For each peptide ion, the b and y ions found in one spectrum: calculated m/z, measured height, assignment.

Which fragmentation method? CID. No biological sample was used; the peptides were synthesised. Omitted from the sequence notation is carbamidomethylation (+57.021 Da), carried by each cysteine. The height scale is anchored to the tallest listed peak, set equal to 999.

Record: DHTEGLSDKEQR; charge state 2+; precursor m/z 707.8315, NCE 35
253.093 163 b2
303.178 186 y2
354.141 46 b3
432.220 46 y3
483.183 70 b4
540.205 46 b5
560.315 325 y4
581.789 163 y10++
620.776 46 b11++
650.318 999 y11++
653.289 116 b6
675.342 232 y5
740.321 46 b7
762.374 232 y6
855.348 139 b8
875.458 70 y7
932.480 302 y8
983.443 23 b9
1061.522 209 y9
1112.485 93 b10
1162.570 209 y10

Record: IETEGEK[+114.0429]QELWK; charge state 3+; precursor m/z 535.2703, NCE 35
243.134 170 b2
333.192 60 y2
344.182 10 b3
446.276 40 y3
451.217 20 b7++
473.224 120 b4
515.246 20 b8++
566.293 140 y8++
575.319 60 y4
579.767 10 b9++
630.815 50 y9++
659.288 30 b6
681.338 999 y10++
703.377 60 y5
729.349 40 b11++
745.860 190 y11++
1029.485 10 b8

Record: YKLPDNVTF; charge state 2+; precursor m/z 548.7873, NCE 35
166.086 314 y1
251.655 11 b4++
267.134 707 y2
292.166 674 b2
366.202 112 y3
405.250 494 b3
415.724 79 b7++
466.248 696 b8++
467.256 258 y8++
480.245 112 y4
502.302 90 b4
595.272 45 y5
617.329 90 b5
692.325 876 y6
731.372 123 b6
805.409 775 y7
830.441 999 b7
931.488 685 b8
933.504 45 y8

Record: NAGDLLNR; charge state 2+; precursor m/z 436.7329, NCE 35
175.119 40 y1
186.087 290 b2
243.109 30 b3
289.162 150 y2
315.682 10 y5++
344.193 30 y6++
358.136 130 b4
379.711 70 y7++
402.246 310 y3
471.220 110 b5
515.330 200 y4
584.304 70 b6
630.357 120 y5
687.378 999 y6
698.347 10 b7
758.416 30 y7

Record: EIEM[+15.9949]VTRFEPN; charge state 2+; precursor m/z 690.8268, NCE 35
230.114 380 y2
243.134 20 b2
359.156 30 y3
431.725 20 y7++
505.242 20 y8++
506.225 60 y4
511.752 80 b8++
519.212 10 b4
569.763 50 y9++
576.274 70 b9++
618.280 330 b5
624.800 230 b10++
626.306 40 y10++
662.326 180 y5
719.328 40 b6
763.373 110 y6
862.442 30 y7
875.429 160 b7
1009.477 30 y8
1022.498 140 b8
1138.520 40 y9
1151.540 999 b9
1251.604 20 y10

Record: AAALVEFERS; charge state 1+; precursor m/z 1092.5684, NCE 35
327.203 30 b4
391.194 10 y3
426.271 50 b5
538.262 490 y4
555.314 70 b6
667.305 60 y5
702.382 110 b7
766.373 50 y6
831.425 100 b8
879.457 110 y7
950.494 180 y8
987.526 999 b9
1021.531 70 y9